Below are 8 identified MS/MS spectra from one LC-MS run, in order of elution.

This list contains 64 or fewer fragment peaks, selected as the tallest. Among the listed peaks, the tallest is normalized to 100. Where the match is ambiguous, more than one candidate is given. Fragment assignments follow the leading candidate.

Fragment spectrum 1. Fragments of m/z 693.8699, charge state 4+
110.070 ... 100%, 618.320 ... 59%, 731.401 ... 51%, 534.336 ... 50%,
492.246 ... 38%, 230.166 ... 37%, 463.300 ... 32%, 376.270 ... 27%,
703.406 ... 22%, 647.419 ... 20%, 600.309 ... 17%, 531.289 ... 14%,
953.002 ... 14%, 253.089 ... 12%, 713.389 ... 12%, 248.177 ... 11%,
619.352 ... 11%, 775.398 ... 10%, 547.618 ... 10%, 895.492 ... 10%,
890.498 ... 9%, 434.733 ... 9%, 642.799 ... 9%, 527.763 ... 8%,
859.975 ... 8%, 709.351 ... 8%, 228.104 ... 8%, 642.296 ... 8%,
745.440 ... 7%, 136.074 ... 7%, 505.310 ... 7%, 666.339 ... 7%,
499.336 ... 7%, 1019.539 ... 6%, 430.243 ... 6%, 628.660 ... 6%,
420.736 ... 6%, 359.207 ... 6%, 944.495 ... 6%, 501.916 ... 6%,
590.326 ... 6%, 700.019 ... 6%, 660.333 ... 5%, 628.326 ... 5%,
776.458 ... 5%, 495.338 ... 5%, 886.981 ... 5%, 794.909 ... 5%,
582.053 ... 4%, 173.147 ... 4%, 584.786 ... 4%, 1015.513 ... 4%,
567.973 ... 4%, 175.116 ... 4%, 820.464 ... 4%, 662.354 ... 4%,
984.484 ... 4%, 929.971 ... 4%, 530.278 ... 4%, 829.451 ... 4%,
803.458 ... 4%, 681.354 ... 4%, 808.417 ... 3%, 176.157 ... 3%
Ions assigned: 376.27: y_1; 463.30: y_2; 534.34: y_3; 647.42: y_4; 776.46: y_5; 890.50: y_6; 1019.54: y_7; 745.44: y_9^2; 859.98: y_11^2; 895.49: y_12^2; 953.00: y_13^2; 681.35: y_14^3; 359.21: b_1; 430.24: b_2; 531.29: b_3; 618.32: b_4; 731.40: b_5; 434.73: b_6^2; 492.25: b_7^2; 527.76: b_8^2; 584.79: b_9^2; 642.30: b_10^2; 547.62: b_11^3; 628.33: b_13^3; 666.34: b_14^3; 709.35: b_15^3; 886.98: y_12-NH3^2; 944.50: y_13-NH3^2; 600.31: b_4-H2O; 713.39: b_5-H2O; 590.33: a_4; 703.41: a_5; 253.09: int(HD); 110.07: imm H; 230.17: intact tag; 628.66: b_13^3 M+1; 642.80: b_10^2 M+1
First choice: [TMT6plex]-EATSLHDANDK[TMT6plex]LENELASK[TMT6plex] - 99%
Protein: Liprin-alpha-3 (Ppfia3, P60469)
Protein's organism: Mus musculus

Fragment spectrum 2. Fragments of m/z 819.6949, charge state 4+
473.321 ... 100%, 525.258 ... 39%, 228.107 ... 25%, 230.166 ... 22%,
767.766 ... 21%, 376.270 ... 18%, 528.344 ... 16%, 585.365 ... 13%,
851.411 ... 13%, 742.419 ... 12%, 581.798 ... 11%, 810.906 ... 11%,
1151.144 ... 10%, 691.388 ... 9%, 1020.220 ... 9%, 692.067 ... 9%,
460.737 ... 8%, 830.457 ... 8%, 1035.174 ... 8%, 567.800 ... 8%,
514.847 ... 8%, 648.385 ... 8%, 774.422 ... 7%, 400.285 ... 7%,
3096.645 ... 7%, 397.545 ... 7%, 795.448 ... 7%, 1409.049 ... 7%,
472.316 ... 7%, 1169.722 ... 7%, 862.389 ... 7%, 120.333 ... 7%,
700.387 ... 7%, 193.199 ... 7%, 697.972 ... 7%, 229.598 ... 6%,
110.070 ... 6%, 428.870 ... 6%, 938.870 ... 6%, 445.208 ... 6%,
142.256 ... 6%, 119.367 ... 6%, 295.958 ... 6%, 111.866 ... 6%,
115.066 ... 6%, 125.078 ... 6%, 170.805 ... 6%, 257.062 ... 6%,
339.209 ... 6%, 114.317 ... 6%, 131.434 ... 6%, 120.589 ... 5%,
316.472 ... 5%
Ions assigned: 376.27: y_1; 473.32: y_2; 742.42: y_5; 400.29: b_3^2; 528.34: b_5^2; 1169.72: b_6; 585.37: b_6^2; 648.39: b_11^3; 774.42: int(PGK[TMT6plex]FD); 230.17: intact tag
First choice: [TMT6plex]-VK[TMT6plex]LQQNPGK[TMT6plex]FDELDM[Oxidation]SPGDPK[TMT6plex] - 90%
Protein: TBC1 domain family member 10A (Tbc1d10a, P58802)
Protein's organism: Mus musculus

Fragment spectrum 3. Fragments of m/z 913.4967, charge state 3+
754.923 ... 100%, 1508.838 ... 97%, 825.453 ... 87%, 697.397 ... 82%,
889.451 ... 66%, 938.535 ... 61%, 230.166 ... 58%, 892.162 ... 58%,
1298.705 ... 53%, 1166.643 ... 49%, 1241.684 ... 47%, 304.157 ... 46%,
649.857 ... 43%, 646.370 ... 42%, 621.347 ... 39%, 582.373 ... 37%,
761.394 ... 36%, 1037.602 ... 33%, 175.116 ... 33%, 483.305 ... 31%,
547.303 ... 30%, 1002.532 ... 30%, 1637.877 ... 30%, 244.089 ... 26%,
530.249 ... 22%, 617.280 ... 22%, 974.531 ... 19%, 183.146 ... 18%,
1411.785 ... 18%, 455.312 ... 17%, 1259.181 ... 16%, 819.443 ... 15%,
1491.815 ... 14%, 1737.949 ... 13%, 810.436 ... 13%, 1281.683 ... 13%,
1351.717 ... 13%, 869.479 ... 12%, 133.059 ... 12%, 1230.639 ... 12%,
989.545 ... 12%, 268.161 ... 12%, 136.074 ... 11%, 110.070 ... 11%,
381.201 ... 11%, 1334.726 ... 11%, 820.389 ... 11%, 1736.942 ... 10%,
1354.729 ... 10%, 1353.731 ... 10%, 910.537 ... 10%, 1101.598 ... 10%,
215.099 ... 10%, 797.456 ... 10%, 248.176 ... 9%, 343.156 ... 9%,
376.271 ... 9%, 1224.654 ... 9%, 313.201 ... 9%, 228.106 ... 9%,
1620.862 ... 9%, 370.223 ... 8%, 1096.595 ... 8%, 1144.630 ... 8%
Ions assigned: 175.12: y_1; 304.16: y_2; 530.25: y_4; 617.28: y_5; 974.53: y_6; 1144.63: y_8; 1241.68: y_9; 621.35: y_9^2; 1298.71: y_10; 649.86: y_10^2; 1411.79: y_11; 1508.84: y_12; 754.92: y_12^2; 1637.88: y_13; 819.44: y_13^2; 1736.94: y_14; 989.55: y_16^2; 1096.60: y_18^2; 547.30: b_3; 646.37: b_4; 761.39: b_5; 889.45: b_6; 1002.53: b_7; 1101.60: b_8; 1230.64: b_9; 1224.65: y_9-NH3; 1281.68: y_10-NH3; 697.40: y_11-H2O^2; 1491.82: y_12-NH3; 1620.86: y_13-NH3; 810.44: y_13-H2O^2; 370.22: b_2-CH4SO; 483.31: b_3-CH4SO; 582.37: b_4-CH4SO; 825.45: b_6-CH4SO; 938.54: b_7-CH4SO; 1037.60: b_8-CH4SO; 1166.64: b_9-CH4SO; 892.16: precursor-CH4SO^3; 215.10: int(VD); 244.09: int(DQ); 268.16: int(PLG); 343.16: int(VDQ); 230.17: intact tag; 1737.95: y_14 M+1
First choice: [TMT6plex]-M[Oxidation]GLVDQLVEPLGPGIK[TMT6plex]SPEER - 99%
Protein: Trifunctional enzyme subunit alpha, mitochondrial (Hadha, Q8BMS1)
Protein's organism: Mus musculus

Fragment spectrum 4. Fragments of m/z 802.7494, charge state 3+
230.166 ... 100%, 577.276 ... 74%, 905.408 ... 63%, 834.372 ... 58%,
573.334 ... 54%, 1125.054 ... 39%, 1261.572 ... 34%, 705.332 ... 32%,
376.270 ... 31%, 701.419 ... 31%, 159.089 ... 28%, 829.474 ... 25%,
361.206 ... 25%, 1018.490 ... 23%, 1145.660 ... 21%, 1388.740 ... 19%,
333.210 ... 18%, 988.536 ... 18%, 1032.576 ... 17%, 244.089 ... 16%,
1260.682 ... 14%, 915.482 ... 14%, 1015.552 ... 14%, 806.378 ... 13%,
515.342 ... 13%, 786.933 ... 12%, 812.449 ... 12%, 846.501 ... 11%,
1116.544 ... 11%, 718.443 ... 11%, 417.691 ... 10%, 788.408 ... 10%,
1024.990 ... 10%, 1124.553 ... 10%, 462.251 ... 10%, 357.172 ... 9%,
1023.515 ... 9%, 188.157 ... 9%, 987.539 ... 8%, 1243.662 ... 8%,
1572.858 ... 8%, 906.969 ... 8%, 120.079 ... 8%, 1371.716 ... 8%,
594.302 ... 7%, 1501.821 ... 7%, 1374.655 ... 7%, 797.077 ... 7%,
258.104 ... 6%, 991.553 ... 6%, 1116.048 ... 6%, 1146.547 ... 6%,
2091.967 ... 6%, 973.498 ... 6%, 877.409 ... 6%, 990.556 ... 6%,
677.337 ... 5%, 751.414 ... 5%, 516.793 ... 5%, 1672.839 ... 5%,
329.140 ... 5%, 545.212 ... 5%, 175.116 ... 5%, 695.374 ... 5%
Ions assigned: 376.27: y_1; 718.44: y_3; 846.50: y_4; 1032.58: y_5; 516.79: y_5^2; 1145.66: y_6; 573.33: y_6^2; 1260.68: y_7; 1388.74: y_8; 1501.82: y_9; 751.41: y_9^2; 1572.86: y_10; 786.93: y_10^2; 915.48: y_12^2; 1023.52: y_14^2; 361.21: b_1; 462.25: b_2; 577.28: b_3; 705.33: b_4; 834.37: b_5; 905.41: b_6; 1018.49: b_7; 1146.55: b_8; 1261.57: b_9; 1374.66: b_10; 515.34: y_2-NH3; 701.42: y_3-NH3; 829.47: y_4-NH3; 1015.55: y_5-NH3; 1243.66: y_7-NH3; 1371.72: y_8-NH3; 906.97: y_12-NH3^2; 333.21: a_1; 677.34: a_4; 806.38: a_5; 877.41: a_6; 797.08: precursor-NH3^3; 244.09: int(DQ); 258.10: int(QE); 329.14: int(QEA); 357.17: int(IQD); 159.09: imm W; 230.17: intact tag
First choice: [TMT6plex]-MTDQEAIQDLWQWRK[TMT6plex] - 99%
Protein: Nucleophosmin (Npm1, Q61937)
Protein's organism: Mus musculus

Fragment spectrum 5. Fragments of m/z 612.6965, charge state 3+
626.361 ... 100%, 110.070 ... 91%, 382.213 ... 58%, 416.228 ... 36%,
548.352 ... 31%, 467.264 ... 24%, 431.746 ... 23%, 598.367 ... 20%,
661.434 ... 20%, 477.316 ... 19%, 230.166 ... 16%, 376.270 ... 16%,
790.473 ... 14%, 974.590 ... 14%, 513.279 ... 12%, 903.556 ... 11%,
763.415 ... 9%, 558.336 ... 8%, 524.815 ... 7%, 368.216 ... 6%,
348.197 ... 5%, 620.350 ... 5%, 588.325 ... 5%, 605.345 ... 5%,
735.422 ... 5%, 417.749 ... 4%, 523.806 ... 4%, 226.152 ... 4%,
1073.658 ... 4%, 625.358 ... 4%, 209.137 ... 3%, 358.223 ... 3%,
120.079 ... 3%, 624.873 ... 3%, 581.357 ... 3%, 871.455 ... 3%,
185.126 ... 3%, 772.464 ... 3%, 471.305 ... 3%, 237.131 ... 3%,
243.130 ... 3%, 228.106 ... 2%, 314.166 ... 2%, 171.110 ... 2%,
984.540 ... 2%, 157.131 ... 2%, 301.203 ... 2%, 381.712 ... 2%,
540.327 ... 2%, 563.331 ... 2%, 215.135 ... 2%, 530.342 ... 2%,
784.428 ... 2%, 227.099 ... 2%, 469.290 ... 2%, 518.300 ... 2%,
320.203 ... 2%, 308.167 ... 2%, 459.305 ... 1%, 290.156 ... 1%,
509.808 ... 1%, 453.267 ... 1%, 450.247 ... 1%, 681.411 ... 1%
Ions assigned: 376.27: y_1; 477.32: y_2; 548.35: y_3; 661.43: y_4; 790.47: y_5; 903.56: y_6; 974.59: y_7; 1073.66: y_8; 301.20: b_1; 416.23: b_2; 513.28: b_3; 626.36: b_4; 763.42: b_5; 382.21: b_5^2; 431.75: b_6^2; 467.26: b_7^2; 523.81: b_8^2; 588.33: b_9^2; 459.31: y_2-H2O; 530.34: y_3-H2O; 772.46: y_5-H2O; 598.37: a_4; 735.42: a_5; 157.13: int(AL-CO); 171.11: int(VA); 185.13: int(AL); 209.14: int(HV-CO); 215.14: int(LE-CO); 237.13: int(HV); 243.13: int(LE); 308.17: int(HVA); 314.17: int(ALE); 348.20: int(PLH); 518.30: int(PLHVA); 110.07: imm H; 230.17: intact tag
First choice: [TMT6plex]-ADPLHVALEIATK[TMT6plex] - 99%
Protein: Rho GTPase-activating protein 39 (Arhgap39, P59281)
Protein's organism: Mus musculus

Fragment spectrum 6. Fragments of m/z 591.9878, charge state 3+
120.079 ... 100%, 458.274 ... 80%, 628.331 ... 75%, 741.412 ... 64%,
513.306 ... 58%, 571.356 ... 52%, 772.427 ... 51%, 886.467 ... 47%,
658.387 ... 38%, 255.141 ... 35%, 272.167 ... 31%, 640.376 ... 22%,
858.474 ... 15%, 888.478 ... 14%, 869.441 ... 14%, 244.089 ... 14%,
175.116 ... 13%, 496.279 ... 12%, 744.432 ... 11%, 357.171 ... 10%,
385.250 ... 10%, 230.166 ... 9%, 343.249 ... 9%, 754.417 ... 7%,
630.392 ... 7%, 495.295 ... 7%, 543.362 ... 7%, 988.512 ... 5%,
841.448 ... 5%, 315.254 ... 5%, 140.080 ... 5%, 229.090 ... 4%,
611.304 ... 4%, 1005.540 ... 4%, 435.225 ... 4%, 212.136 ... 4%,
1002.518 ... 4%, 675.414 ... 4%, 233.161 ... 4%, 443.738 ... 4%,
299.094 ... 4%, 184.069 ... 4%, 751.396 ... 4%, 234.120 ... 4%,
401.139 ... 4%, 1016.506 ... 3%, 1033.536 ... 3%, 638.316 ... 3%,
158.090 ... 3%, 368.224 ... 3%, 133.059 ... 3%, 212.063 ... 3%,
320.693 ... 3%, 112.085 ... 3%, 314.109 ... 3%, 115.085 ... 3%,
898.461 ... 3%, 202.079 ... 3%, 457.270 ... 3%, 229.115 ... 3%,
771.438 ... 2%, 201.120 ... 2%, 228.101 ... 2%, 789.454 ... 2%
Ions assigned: 175.12: y_1; 272.17: y_2; 385.25: y_3; 513.31: y_4; 628.33: y_5; 741.41: y_6; 888.48: y_7; 1002.52: y_8; 343.25: b_1; 458.27: b_2; 571.36: b_3; 658.39: b_4; 772.43: b_5; 886.47: b_6; 1033.54: b_7; 158.09: y_1-NH3; 255.14: y_2-NH3; 368.22: y_3-NH3; 495.30: y_4-H2O; 496.28: y_4-NH3; 611.30: y_5-NH3; 640.38: b_4-H2O; 754.42: b_5-H2O; 869.44: b_6-NH3; 1016.51: b_7-NH3; 315.25: a_1; 543.36: a_3; 630.39: a_4; 744.43: a_5; 858.47: a_6; 1005.54: a_7; 184.07: int(SN-H2O); 201.12: int(LS); 202.08: int(SN); 229.09: int(NN); 229.12: int(DL); 244.09: int(DQ); 357.17: int(LDQ); 112.09: imm R-NH3; 120.08: imm F; 230.17: intact tag
First choice: [TMT6plex]-LDLSNNFLDQLPR - 99%
Protein: Leucine-rich repeat and transmembrane domain-containing protein 2 (Lrtm2, Q8BGX3)
Protein's organism: Mus musculus

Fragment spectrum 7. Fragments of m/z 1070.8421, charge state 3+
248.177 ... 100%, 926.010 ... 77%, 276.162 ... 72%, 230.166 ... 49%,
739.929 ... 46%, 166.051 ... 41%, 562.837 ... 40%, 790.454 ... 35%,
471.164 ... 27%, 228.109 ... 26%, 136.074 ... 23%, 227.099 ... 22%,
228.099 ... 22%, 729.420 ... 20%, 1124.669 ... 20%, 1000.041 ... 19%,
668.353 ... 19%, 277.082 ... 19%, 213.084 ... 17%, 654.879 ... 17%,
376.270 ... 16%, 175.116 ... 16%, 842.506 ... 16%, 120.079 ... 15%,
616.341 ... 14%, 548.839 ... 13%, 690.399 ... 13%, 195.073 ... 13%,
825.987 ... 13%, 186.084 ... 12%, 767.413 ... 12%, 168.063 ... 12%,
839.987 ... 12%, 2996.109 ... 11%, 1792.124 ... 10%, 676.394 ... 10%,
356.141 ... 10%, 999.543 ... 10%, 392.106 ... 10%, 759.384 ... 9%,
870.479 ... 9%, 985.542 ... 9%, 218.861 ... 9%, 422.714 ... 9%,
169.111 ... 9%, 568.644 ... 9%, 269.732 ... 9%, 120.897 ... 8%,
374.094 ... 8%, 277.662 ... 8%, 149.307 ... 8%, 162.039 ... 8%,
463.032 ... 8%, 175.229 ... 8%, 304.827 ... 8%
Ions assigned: 166.05: y_1; 668.35: b_4; 767.41: b_5; 1124.67: b_6; 562.84: b_6^2; 654.88: b_8^2; 690.40: b_9^2; 739.93: b_10^2; 790.45: b_11^2; 839.99: b_12^2; 926.01: b_14^2; 999.54: b_15^2; 277.08: y_2-H2O; 392.11: y_3-H2O; 356.14: int(PEE); 471.16: int(PEED); 120.08: imm F; 136.07: imm Y; 230.17: intact tag; 1000.04: b_15^2 M+1
First choice: [TMT6plex]-YGAFVK[TMT6plex]PSAVTVGDFPEEDYGLDEM[Oxidation] - 90%
Protein: Tubulin-folding cofactor B (Tbcb, Q9D1E6)
Protein's organism: Mus musculus

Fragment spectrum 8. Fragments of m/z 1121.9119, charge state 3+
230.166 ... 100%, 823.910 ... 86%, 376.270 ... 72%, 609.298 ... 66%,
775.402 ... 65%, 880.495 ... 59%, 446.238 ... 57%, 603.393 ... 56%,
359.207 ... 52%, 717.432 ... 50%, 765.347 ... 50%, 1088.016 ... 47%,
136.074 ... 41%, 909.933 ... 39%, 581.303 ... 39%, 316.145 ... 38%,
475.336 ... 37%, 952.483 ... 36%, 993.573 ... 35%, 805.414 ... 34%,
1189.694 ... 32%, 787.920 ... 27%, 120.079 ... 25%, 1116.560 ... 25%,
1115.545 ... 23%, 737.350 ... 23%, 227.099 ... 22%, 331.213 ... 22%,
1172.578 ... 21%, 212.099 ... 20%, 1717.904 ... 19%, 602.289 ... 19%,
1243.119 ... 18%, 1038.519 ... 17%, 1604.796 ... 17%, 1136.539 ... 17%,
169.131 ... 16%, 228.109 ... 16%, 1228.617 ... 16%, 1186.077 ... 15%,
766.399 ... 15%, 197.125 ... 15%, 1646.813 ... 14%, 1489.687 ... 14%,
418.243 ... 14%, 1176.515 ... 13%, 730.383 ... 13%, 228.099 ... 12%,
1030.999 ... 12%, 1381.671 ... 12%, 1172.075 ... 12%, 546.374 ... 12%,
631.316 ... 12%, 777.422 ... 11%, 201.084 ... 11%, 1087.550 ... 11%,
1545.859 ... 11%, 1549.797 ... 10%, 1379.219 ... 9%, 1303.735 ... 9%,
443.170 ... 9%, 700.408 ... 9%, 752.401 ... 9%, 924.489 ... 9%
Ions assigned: 376.27: y_1; 475.34: y_2; 546.37: y_3; 603.39: y_4; 717.43: y_5; 880.50: y_6; 993.57: y_7; 1189.69: y_9; 1303.74: y_10; 1545.86: y_12; 1717.90: y_14; 359.21: b_1; 446.24: b_2; 609.30: b_3; 805.41: b_5; 952.48: b_6; 1115.55: b_7; 1228.62: b_8; 766.40: b_10^2; 1646.81: b_11; 823.91: b_11^2; 909.93: b_13^2; 1031.00: b_15^2; 1088.02: b_16^2; 1136.54: b_17^2; 1186.08: b_18^2; 700.41: y_5-NH3; 331.21: a_1; 418.24: a_2; 581.30: a_3; 777.42: a_5; 924.49: a_6; 1087.55: a_7; 169.13: int(PV-CO); 197.13: int(PV); 212.10: int(NP); 120.08: imm F; 136.07: imm Y; 230.17: intact tag
First choice: [TMT6plex]-ESYPVFYLFRDGDLENPVLYNGAVK[TMT6plex] - 99%
Protein: Endoplasmic reticulum resident protein 29 (Erp29, P57759)
Protein's organism: Mus musculus

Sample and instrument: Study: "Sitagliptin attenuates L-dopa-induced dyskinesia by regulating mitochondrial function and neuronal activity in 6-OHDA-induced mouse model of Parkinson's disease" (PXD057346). The biological source of the sample is Mus musculus. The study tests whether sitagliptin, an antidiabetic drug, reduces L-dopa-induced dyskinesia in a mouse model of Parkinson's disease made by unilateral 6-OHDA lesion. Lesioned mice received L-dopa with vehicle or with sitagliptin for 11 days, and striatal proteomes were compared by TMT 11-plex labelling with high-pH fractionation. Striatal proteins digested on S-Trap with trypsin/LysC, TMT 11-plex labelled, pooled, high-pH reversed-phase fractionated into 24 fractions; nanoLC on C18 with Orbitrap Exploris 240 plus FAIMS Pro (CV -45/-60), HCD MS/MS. Recorded for this sample: run type: fraction series; material: striatum; mixed conditions: vehicle + L-dopa and sitagliptin + L-dopa; fraction: fraction 11. Enzymatic digestion was performed using trypsin. How were the spectra acquired? On Orbitrap Exploris 240, using HCD.